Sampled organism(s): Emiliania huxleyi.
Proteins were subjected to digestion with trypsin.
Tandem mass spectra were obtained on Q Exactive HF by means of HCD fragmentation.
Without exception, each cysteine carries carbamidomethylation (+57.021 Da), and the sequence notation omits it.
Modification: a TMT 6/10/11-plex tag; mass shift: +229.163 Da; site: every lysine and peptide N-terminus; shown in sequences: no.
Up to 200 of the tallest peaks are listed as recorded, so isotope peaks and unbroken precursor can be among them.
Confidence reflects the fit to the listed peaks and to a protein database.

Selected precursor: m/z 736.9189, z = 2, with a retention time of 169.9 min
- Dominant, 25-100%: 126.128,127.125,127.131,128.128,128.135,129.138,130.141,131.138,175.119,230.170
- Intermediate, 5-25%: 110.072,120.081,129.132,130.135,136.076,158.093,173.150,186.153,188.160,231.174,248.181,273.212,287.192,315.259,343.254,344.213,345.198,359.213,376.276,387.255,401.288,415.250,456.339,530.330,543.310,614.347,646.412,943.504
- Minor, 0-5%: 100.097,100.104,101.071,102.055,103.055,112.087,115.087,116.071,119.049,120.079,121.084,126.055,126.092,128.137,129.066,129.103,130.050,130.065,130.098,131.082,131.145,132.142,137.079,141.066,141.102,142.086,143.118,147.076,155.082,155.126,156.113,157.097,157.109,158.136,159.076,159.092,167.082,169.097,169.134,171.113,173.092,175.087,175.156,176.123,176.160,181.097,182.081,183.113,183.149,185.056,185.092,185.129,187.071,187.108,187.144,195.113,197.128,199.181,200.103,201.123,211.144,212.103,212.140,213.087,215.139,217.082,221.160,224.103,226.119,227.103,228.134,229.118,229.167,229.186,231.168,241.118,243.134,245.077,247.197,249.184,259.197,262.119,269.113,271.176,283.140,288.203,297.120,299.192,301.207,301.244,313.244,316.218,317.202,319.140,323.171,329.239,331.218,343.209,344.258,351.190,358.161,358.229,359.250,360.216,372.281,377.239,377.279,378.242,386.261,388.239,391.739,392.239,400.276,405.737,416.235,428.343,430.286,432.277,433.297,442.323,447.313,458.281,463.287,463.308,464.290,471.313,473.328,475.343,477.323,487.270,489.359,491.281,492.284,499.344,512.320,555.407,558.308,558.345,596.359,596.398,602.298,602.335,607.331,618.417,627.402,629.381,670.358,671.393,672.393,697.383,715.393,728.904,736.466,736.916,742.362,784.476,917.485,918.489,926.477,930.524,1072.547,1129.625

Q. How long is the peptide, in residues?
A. The peptide has 11 residues.

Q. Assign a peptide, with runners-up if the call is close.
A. NAQATLDELLR, probability 0.99

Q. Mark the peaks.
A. Imm-Q (101.071) | Imm-E (102.055) | Imm-R-NH3 (112.087) | reporter (126.128) | reporter (127.125) | reporter (127.131) | reporter (128.128) | reporter (128.135) | reporter (128.137) | reporter (129.132) | reporter (129.138) | reporter (130.135) | reporter (130.141) | reporter (131.138) | reporter (131.145) | reporter 13C (132.142) | y_1-H2O (157.109) | y_1-NH3 (158.093) | y_1 (175.119) | y_1 13C (176.123) | whole tag (230.170) | whole tag 13C (231.174) | y_2-NH3 (271.176) | y_2 (288.203) | a_1 (316.218) | b_1 (344.213) | int LDE (358.161) | a_2 (387.255) | y_3 (401.288) | b_2 (415.250) | y_4-H2O (512.320) | y_4 (530.330) | b_3 (543.310) | b_4 (614.347) | b_5-H2O (697.383) | b_5 (715.393) | p^2 (736.916) | b_7-NH3 (926.477) | y_8 (930.524) | b_7 (943.504) | b_8 (1072.547) | y_10 (1129.625)

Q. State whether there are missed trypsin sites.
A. Missed sites: 0.